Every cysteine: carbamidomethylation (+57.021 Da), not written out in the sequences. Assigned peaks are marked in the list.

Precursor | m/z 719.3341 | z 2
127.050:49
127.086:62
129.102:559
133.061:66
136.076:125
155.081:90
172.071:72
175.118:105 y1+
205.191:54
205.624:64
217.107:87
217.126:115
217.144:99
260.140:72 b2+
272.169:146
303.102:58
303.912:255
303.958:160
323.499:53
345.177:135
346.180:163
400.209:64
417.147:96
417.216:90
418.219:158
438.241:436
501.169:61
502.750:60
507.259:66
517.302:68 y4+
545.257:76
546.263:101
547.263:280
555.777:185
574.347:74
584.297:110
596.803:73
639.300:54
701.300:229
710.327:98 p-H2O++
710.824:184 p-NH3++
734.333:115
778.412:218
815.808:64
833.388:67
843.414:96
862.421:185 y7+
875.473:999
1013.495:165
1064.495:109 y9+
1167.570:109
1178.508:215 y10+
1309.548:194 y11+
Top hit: KMNSDSEELTQR
Confidence: 99%
Mods: none; Elemental formula: C56H96N18O24S; Theoretical neutral mass: 1436.6566 Da; Share of listed intensity explained: 16%; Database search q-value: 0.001; Source protein: Utrophin (Utrn, E9Q6R7); Protein positions: 609-620

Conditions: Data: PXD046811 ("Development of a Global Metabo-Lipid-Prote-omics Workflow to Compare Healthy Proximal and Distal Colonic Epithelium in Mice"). Organism(s): Mus musculus. Experimental condition: genotype: wild type; health: healthy. The peptides result from digestion with trypsin. Instrument and fragmentation method: Q Exactive HF-X, HCD.